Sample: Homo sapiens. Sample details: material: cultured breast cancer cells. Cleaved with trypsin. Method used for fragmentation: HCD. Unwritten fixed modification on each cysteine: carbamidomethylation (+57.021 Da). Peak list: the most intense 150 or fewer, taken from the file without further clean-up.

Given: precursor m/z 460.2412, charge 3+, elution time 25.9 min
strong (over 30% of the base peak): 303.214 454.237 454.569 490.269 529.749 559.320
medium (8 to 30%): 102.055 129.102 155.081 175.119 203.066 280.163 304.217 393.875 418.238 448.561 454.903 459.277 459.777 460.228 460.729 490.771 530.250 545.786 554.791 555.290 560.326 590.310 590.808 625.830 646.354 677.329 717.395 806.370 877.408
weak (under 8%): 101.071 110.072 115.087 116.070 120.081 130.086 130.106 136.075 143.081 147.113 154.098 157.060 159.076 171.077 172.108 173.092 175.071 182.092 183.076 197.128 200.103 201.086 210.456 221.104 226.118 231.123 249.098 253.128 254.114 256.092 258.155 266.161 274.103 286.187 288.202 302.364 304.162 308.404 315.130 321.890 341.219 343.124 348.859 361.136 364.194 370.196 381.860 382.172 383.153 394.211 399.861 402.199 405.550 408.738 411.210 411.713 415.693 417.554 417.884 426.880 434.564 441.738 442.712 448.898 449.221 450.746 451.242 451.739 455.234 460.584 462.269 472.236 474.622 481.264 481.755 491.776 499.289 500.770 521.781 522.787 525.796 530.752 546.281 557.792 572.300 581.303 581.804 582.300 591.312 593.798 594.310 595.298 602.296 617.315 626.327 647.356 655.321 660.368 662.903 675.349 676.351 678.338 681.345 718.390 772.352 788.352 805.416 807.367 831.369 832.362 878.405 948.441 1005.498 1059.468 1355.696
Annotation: y1 +R (175.119) | y2 +K (303.214) | y3 +D (418.238) | y5 +EI (660.368) | y6^2 +R (408.738) | y7^2 +Y (490.269) | y8^2 +E (554.791) | y8^3 (370.196) | y9^2 +A (590.310) | y9^3 (393.875) | y10^2 +A (625.830) | y10^3 (417.554) | b2 +QA (200.103) | y2-NH3 (286.187) | y7-H2O^2 (481.264) | y7-NH3^2 (481.755) | y8-H2O^2 (545.786) | y8-NH3^2 (546.281) | y9-H2O^2 (581.303) | y10-NH3^2 (617.315) | b2-H2O (182.092) | b2-NH3 (183.076) | b3-H2O (253.128) | b3-NH3 (254.114) | b4-H2O (382.172) | b4-NH3 (383.153) | b7-NH3 (831.369) | b7-H2O^2 (415.693) | b8-H2O^2 (472.236) | b9-NH3 (1059.468) | b9-H2O^2 (529.749) | b10-H2O^2 (593.798) | a1 (101.071) | a2 (172.108) | prec-H2O^3 (454.237) | int AA-CO (115.087) | int AA (143.081) | int AE-CO (173.092) | int AE (201.086) | imm(E) (102.055) | imm(Y) (136.075) | y2 isotope (304.217) | y9^3 isotope (394.211) | prec-H2O^3 isotope (454.569) | prec-H2O^3 2nd isotope (454.903) | prec-H2O^3 3rd isotope (455.234) | y7^2 isotope (490.771) | b9-H2O^2 isotope (530.250) | b9-H2O^2 2nd isotope (530.752) | y8^2 isotope (555.290) | y9-H2O^2 isotope (581.804) | y9^2 isotope (590.808) | y9^2 2nd isotope (591.312) | y10^2 isotope (626.327)
Best candidate: QAAEYREIDKR, probability 0.99
Mass error: +1.2 ppm
Matched intensity: 59%
Bonds covered: 9 of 10
Source protein: Phosphatidylinositol 3-kinase regulatory subunit alpha (PIK3R1, P27986)
Protein positions: 552-562
Protein's organism: Homo sapiens
Order taken from the database: E7-I8